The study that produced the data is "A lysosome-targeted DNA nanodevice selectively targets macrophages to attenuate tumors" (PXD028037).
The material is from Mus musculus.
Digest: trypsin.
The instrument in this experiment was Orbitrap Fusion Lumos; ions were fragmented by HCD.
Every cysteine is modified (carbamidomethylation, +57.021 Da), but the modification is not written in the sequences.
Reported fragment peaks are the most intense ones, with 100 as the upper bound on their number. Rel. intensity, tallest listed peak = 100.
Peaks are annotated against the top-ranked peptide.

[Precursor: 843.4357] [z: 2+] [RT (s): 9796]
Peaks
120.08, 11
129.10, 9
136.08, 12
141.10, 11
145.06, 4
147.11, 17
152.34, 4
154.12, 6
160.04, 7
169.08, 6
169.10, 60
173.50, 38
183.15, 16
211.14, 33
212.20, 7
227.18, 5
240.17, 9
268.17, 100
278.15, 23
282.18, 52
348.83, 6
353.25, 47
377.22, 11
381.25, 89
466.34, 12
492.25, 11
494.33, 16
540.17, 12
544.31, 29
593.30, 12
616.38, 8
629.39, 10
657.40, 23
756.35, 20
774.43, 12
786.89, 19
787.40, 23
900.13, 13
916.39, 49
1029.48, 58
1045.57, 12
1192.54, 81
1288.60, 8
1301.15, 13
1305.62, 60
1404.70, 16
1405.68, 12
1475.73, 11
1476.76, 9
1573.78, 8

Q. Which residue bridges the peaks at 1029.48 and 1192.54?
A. A residue mass of 163.06, that of tyrosine (Y), matches the observed gap of 163.06.

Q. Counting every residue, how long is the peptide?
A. 14 residues long.

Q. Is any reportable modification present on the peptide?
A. No, there is none to report.

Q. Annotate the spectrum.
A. {"268.17": "int PAV", "381.25": "b4", "1192.54": "y9", "169.10": "int PA", "1305.62": "y10", "1029.48": "y8", "282.18": "b3", "916.39": "y7", "353.25": "a4", "211.14": "b2", "544.31": "int PAVLY", "278.15": "y2", "787.40": "y13²⁺ 13C", "657.40": "b6", "756.35": "y6", "786.89": "y13²⁺", "147.11": "y1", "494.33": "b5", "1404.70": "y11", "183.15": "a2", "593.30": "y5", "540.17": "int CYTD", "136.08": "imm Y", "466.34": "a5", "492.25": "y4", "377.22": "y3", "1475.73": "y12", "141.10": "int PA-CO", "129.10": "y1-H2O", "1288.60": "y10-NH3"}

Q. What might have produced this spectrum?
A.
- IPAVLYLCYTDVMK (99%)